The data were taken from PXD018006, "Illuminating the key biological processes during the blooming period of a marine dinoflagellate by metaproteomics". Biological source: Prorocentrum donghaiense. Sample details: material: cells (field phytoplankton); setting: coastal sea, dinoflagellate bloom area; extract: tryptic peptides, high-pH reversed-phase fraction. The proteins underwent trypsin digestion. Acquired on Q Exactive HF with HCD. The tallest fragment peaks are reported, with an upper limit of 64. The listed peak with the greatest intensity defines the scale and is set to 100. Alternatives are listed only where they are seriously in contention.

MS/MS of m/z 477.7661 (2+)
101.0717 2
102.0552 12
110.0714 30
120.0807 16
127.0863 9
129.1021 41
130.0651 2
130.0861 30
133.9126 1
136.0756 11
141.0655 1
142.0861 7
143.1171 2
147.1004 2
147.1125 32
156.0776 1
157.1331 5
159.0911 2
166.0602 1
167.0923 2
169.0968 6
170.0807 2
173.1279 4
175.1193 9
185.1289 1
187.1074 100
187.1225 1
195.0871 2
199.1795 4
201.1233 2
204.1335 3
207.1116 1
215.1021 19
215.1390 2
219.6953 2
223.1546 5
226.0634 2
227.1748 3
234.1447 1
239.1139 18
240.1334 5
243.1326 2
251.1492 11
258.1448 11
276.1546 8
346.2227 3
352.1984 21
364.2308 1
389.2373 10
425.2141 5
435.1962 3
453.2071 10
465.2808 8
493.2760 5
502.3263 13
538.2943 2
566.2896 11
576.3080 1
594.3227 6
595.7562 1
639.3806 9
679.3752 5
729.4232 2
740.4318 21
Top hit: THVDLIEK
Certainty: 98%
Chemical formula: C42H71N11O14
Monoisotopic mass: 953.5182 Da
Mass error: -0.6 ppm
Bond coverage: 5 of 7
Source protein: DNA-directed RNA polymerases I, II, and III subunit RPABC5 (PMIC02512_LOCUS4468, A0A7S2TE61)
Location: 92-99
Measured neutral mass: 953.518 Da
Peak labels: 102.0552 imm E | 110.0714 imm H | 129.1021 y1-H2O+ | 130.0861 y1-NH3+ | 147.1125 y1+ | 239.1139 b2+ | 258.1448 y2-H2O+ | 276.1546 y2+ | 389.2373 y3+ | 425.2141 a4+ | 435.1962 b4-H2O+ | 453.2071 b4+ | 502.3263 y4+ | 538.2943 a5+ | 566.2896 b5+ | 679.3752 b6+